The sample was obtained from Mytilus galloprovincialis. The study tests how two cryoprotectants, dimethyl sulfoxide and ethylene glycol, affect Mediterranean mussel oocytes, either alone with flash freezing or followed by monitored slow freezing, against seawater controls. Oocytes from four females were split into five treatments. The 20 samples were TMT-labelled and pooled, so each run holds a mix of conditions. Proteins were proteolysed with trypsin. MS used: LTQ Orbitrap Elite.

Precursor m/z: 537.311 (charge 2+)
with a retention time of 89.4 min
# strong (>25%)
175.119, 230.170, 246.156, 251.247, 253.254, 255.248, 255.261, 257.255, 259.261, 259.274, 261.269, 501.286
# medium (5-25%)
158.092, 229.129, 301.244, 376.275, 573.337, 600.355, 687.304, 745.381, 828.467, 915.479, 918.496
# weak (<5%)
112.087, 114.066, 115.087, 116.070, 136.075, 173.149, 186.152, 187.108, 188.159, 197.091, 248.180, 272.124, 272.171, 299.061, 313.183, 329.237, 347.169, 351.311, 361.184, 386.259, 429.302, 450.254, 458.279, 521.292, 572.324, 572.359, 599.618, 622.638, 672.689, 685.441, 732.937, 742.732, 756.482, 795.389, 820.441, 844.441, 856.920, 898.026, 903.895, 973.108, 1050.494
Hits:
1. (+229.16)-VGDVIDAR [0.99]
Modified residues: a TMT 6/10/11-plex tag on the N-terminus; Elemental formula: C43[13C]4H81N12[15N]O15; Monoisotopic mass: 1072.6080 Da; Explained intensity: 40%; Backbone bonds with an ion: 7 of 7; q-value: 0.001; Taxon: Mytilus galloprovincialis; Precursor neutral mass: 1072.607 Da; Stretches of unproven order: none
Peaks accounted for: 112.087 [imm. R-NH3], 158.092 [y1-NH3], 175.119 [y1], 229.129 [y2-NH3], 230.170 [tag ion], 246.156 [y2], 272.124 [internal GDV], 301.244 [a1], 329.237 [b1], 361.184 [y3], 386.259 [b2], 501.286 [b3], 572.359 [a4], 573.337 [y5], 600.355 [b4], 745.381 [y7], 828.467 [b6]